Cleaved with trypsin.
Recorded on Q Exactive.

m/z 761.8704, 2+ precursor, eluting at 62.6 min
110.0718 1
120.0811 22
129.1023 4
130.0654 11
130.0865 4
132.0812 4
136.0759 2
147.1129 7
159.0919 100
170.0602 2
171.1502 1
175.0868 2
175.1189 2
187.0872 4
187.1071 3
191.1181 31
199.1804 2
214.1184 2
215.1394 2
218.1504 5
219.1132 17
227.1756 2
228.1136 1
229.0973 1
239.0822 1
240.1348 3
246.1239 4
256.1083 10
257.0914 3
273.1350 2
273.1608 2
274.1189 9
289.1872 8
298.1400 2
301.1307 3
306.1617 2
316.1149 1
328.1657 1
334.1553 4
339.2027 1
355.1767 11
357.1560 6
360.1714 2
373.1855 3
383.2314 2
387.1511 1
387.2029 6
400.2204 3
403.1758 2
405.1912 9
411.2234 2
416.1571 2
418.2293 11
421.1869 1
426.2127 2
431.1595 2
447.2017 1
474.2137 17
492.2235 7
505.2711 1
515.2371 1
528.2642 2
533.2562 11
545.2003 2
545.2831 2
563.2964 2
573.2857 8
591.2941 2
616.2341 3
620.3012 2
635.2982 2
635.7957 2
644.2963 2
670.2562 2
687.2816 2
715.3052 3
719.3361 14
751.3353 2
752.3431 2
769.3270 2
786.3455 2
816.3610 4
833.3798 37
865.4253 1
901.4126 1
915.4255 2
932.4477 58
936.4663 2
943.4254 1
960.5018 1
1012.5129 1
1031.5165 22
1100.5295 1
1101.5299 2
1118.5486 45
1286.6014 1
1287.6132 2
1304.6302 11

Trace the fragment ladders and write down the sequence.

Precursor: m/z 761.8704; charge: 2+; neutral mass: 1521.726 Da.

y series, C-terminal residue first, counted from water plus a proton (19.018):
y1 147.1129: +128.0951 = K
y2 218.1504: +71.0375 = A
y3 289.1872: +71.0368 = A
y4 418.2293: +129.0421 = E
y5 533.2562: +115.0269 = D
y6 719.3361: +186.0799 = W
y7 833.3798: +114.0437 = N
y8 932.4477: +99.0679 = V
y9 1031.5165: +99.0688 = V
y10 1118.5486: +87.0321 = S
y11 1304.6302: +186.0816 = W
Mass difference, last y ion to MH+: 218.10 = a gap that fits A + F (order open)

b-ion ladder, read starting at the N-terminus, from a single proton (1.007):
b2 219.1132: +218.1059 = a gap that fits A + F (order open)
b3 405.1912: +186.0780 = W
b4 492.2235: +87.0323 = S
b5 591.2941: +99.0706 = V

Result: [218.1059 Da]WSVVNWDEAAK, incomplete where a mass is shown.

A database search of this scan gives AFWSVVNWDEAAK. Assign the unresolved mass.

AF accounts for the 218.1059 gap (calc. 218.106).
Its calculated mass is 1521.725 Da, and the precursor gives 1521.726.

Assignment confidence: 99%
Identified fragments: 120.08: F immonium; 129.10: y1-H2O+; 130.09: y1-NH3+; 147.11: y1+; 159.09: W immonium; 187.11: int(SV); 191.12: a2+; 214.12: int(VN); 218.15: y2+; 219.11: b2+; 246.12: int(WS-CO); 256.11: int(WS-H2O); 273.14: int(NW-CO); 274.12: int(WS); 289.19: y3+; 301.13: int(NW); 306.16: int(FW-CO); 316.11: int(DEA); 334.16: int(FW); 355.18: int(WSV-H2O); 360.17: y6++; 373.19: int(WSV); 387.15: int(DEAA); 400.22: y4-H2O+; 403.18: int(FWS-H2O); 405.19: b3+; 416.16: int(NWD); 418.23: y4+; 421.19: int(FWS); 431.16: int(WDE); 474.21: b4-H2O+; 492.22: b4+; 533.26: y5+; 545.20: int(NWDE); 563.30: a5+; 573.29: b5-H2O+; 591.29: b5+; 719.34: y6+; 833.38: y7+; 915.43: y8-NH3+; 932.45: y8+; 1031.52: y9+; 1100.53: y10-H2O+; 1101.53: y10-NH3+; 1118.55: y10+; 1304.63: y11+